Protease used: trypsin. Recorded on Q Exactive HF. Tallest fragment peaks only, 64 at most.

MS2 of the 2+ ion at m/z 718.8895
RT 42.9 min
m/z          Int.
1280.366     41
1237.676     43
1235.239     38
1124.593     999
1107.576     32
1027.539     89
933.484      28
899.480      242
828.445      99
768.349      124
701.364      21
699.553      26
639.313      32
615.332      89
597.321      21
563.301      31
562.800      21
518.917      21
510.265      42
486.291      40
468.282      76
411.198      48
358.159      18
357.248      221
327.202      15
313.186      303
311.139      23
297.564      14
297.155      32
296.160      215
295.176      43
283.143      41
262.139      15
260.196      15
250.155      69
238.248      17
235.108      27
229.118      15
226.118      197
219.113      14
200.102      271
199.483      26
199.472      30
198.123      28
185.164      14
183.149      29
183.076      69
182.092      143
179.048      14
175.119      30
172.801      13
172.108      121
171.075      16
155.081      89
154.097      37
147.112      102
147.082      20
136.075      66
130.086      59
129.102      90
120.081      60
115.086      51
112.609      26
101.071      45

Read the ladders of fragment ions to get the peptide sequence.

Precursor neutral mass is 1435.764 Da (m/z 718.8895, charge state 2+).

y ladder (C-terminus first), start = water + proton (19.018):
y1 147.112: +128.094 = K
y2 260.196: +113.084 = L/I
y3 357.248: +97.052 = P
y4 486.291: +129.043 = E
y5 615.332: +129.041 = E
y7 828.445: +213.113 = a gap that could be G + R, or N + V
y8 899.480: +71.035 = A
y9 1027.539: +128.059 = Q
y10 1124.593: +97.054 = P
y11 1237.676: +113.083 = L/I
From the last y ion to the intact peptide (MH+): 199.10 = a gap that could be A + Q

b series | from N-terminus | start H+ (1.007):
b2 200.102: +199.095 = a gap that could be A + Q
b3 313.186: +113.084 = L/I

These steps get as far as [199.095 Da]LPQA[213.113 Da]EEPLK, leaving the gaps open. L = Leu or Ile.

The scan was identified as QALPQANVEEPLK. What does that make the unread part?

- QA: calculated 199.096, observed 199.095
- NV: calculated 213.111, observed 213.113
The peptide's calculated mass is 1435.767 Da.

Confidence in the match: 0.99
Ion assignments:
a1 101.07
y1-H2O 129.10
y1-NH3 130.09
y1 147.11
a2 172.11
b2-H2O 182.09
b2-NH3 183.08
int. PQ-CO 198.12
b2 200.10
int. PQ 226.12
int. VE 229.12
y2 260.20
b3-H2O 295.18
b3-NH3 296.16
int. PQA 297.16
b3 313.19
y3 357.25
int. VEE 358.16
int. PQAN 411.20
y4-H2O 468.28
y4 486.29
int. PQANV 510.27
y10 2+ 562.80
y5-H2O 597.32
y5 615.33
int. PQANVE 639.31
y7 828.45
y8 899.48
b9-H2O 933.48
y9 1027.54
y10 1124.59
y11 1237.68